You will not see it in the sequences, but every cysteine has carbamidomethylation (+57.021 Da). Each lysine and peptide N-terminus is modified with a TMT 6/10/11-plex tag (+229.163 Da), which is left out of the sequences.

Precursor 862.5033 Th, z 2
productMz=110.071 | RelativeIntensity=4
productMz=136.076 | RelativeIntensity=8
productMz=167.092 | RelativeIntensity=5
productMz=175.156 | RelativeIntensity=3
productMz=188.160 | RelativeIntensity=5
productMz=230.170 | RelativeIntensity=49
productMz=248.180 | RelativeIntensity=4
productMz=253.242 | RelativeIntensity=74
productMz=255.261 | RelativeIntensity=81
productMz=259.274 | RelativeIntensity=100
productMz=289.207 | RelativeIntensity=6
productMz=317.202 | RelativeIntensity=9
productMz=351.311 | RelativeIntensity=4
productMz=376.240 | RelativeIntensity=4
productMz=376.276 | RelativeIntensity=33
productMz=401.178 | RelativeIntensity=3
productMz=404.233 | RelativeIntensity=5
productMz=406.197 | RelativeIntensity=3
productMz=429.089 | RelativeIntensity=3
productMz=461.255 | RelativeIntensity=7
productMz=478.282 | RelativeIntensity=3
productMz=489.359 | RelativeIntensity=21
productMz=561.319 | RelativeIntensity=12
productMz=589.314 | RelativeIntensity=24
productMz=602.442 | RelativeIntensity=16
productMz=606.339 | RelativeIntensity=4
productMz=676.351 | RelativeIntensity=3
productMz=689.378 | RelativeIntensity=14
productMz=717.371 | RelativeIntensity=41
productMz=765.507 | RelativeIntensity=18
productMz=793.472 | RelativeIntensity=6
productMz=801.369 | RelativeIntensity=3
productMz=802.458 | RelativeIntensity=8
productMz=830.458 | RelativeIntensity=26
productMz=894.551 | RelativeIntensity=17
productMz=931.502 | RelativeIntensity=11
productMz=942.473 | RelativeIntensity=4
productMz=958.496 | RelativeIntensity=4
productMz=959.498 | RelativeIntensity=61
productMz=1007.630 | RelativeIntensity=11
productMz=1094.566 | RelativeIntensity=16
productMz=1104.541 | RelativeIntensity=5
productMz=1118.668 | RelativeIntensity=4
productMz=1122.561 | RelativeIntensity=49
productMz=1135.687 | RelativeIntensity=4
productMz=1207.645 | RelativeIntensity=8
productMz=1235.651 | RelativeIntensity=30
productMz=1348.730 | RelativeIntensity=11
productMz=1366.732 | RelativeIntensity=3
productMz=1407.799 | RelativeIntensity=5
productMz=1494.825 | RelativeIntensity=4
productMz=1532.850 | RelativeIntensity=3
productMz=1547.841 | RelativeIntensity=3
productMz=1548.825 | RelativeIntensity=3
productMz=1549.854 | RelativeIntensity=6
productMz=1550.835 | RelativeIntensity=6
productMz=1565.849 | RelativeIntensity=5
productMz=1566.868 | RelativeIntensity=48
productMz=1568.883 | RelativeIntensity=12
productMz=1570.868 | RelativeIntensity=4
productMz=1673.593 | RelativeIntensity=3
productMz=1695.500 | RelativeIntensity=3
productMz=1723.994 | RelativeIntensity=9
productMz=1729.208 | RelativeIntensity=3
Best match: SSGQQLEYIIK (high, 99%)
Molecular formula: C72[13C]8H132N16[15N]2O23; Calculated mass: 1722.9922 Da; Precursor error: -0.1 ppm; Cleavages seen: 10 of 10; Source protein: Enoyl-CoA hydratase (MGAL_10B090285, A0A8B6H4R2); Protein positions: 34-44; Protein's organism: Mytilus galloprovincialis
Annotated peaks:
| m/z | ion |
|---|---|
| 376.276 | y1 |
| 489.359 | y2 |
| 602.442 | y3 |
| 765.507 | y4 |
| 894.551 | y5 |
| 1007.630 | y6 |
| 1135.687 | y7 |
| 1407.799 | y10 |
| 317.202 | b1 |
| 404.233 | b2 |
| 461.255 | b3 |
| 589.314 | b4 |
| 717.371 | b5 |
| 830.458 | b6 |
| 959.498 | b7 |
| 1122.561 | b8 |
| 1235.651 | b9 |
| 1348.730 | b10 |
| 1118.668 | y7-17 |
| 942.473 | b7-17 |
| 289.207 | a1 |
| 376.240 | a2 |
| 561.319 | a4 |
| 689.378 | a5 |
| 802.458 | a6 |
| 931.502 | a7 |
| 1094.566 | a8 |
| 1207.645 | a9 |
| 1723.994 | parent |
| 401.178 | internal-SGQQ |
| 406.197 | internal-LEY |
| 136.076 | imm Y |
| 230.170 | intact tag |

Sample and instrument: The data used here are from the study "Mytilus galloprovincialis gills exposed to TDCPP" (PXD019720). Sampled organism(s): Mytilus galloprovincialis. The enzyme used for digestion was trypsin. The data come from LTQ Orbitrap Elite.